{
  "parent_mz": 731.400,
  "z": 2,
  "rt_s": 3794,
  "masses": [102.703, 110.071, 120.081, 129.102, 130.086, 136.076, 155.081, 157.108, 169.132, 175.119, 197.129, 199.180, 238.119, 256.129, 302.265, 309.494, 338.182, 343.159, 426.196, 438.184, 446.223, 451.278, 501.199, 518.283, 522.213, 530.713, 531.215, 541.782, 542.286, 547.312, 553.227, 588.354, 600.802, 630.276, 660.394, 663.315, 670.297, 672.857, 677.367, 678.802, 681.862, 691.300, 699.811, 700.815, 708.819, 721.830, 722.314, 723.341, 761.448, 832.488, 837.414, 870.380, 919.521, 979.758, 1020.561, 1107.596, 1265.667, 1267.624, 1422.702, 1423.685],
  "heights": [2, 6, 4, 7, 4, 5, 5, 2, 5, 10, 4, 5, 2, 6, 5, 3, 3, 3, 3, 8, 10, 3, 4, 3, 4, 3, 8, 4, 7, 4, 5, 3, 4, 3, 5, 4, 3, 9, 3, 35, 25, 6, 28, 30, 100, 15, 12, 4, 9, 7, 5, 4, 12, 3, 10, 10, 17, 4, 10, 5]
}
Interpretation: VPGTSTSATLTGLTR
Confidence: firm
Bond coverage: 10 of 14 | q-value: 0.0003 | Source protein: Fibronectin (FN1, P02751) | Residues: 2241-2255 | Species: Homo sapiens | Observed mass: 1460.785 Da | Stretches of unproven order: G3-T4, T11-T14
Explained peaks:
y1-H2O 157.108
a2 169.132
y1 175.119
b2 197.129
int PGT-H2O 238.119
int PGT 256.129
int PGTS 343.159
y5 547.312
y6 660.394
y14-H2O^2 672.857
y14^2 681.862
y7 761.448
y8 832.488
y9 919.521
y10 1020.561
y11 1107.596
y13 1265.667

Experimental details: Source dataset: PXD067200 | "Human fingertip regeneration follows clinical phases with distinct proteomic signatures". The sample was taken from Homo sapiens. Sample conditions: material: wound fluid; clinical group: fingertip amputation wound; treatment: silicone finger cap. Proteolytic enzyme: trypsin. Run on Q Exactive HF.